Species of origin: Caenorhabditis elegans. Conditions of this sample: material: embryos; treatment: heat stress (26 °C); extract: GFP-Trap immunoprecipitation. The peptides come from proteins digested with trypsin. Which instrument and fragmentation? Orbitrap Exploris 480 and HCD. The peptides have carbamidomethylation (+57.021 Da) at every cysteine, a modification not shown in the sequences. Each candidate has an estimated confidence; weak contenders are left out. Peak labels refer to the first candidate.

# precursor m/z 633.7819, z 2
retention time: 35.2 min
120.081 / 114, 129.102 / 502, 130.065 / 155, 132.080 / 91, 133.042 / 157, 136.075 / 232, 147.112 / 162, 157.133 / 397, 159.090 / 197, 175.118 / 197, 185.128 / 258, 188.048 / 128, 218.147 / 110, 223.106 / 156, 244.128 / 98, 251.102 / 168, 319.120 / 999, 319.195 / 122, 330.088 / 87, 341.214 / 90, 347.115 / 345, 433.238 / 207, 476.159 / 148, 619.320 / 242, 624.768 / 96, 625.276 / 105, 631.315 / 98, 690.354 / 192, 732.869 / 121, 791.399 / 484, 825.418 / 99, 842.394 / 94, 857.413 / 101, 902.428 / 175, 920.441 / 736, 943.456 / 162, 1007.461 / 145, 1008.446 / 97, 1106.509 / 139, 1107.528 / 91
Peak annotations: 147.11 [y1], 218.15 [y2], 319.20 [y3], 433.24 [y4], 619.32 [y5], 690.35 [y6], 791.40 [y7], 920.44 [y8], 1106.51 [y9], 347.12 [b2], 476.16 [b3], 129.10 [y1-H2O], 902.43 [y8-H2O], 133.04 [a1], 319.12 [a2], 624.77 [parent-H2O^2+], 159.09 [W immonium]
Proposed peptides:
  CWETAWNTAK [99%]
Monoisotopic mass: 1265.5499 Da | Explained intensity: 60% | Backbone bonds with an ion: 9 of 9 | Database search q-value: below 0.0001 | Order taken from the database: none